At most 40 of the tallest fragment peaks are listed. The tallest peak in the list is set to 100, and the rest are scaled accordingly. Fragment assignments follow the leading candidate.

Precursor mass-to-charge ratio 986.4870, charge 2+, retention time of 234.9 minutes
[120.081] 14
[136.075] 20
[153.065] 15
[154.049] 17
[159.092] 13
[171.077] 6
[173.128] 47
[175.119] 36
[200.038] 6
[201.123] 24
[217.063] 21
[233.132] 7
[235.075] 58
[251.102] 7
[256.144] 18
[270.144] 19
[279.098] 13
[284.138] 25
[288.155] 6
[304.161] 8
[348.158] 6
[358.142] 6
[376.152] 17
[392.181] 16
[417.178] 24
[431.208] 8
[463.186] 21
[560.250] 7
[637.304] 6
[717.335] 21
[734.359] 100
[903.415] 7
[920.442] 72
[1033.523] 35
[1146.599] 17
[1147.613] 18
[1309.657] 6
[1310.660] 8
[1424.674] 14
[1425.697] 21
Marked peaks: 175.119 [y1 +R]; 304.161 [y2 +E]; 637.304 [y4 +WF]; 734.359 [y5 +P]; 920.442 [y6 +W]; 1033.523 [y7 +I]; 1146.599 [y8 +L]; 1309.657 [y9 +Y]; 1424.674 [y10 +D]; 201.123 [b2 +SI]; 288.155 [b3 +S]; 717.335 [y5-NH3]; 903.415 [y6-NH3]; 270.144 [b3-H2O]; 417.178 [b4-H2O]; 173.128 [a2]; 217.063 [int SM(ox)-H2O]; 235.075 [int SM(ox)]; 251.102 [int DY-CO]; 256.144 [int WP-CO]; 279.098 [int DY]; 284.138 [int WP]; 348.158 [int ISM(ox)]; 376.152 [int M(ox)ID]; 392.181 [int IDY]; 431.208 [int PWF]; 463.186 [int SM(ox)ID]; 560.250 [int PWFE]; 120.081 [imm. F]; 136.075 [imm. Y]; 159.092 [imm. W]; 1310.660 [y9+i]
Interpretation: SISM(ox)IDYLIWPWFER (confidence 99%)
PTMs: oxidation on M4 | Formula: C95H134N20O24S | Bonds covered: 11 of 14 | Taxon: Homo sapiens | Precursor neutral mass: 1970.959 Da | Order not shown by the fragments: S1-I2, M4-I5, W12-F13

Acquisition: The material is from Homo sapiens. Experimental condition: strain: HUVEC (primary human umbilical vein endothelial cells); material: endothelial cells; treatment: interleukin 1-beta; extract: cytoplasmic fraction; method: Q Exactive, data-dependent acquisition, label-free. The fragments were produced by HCD.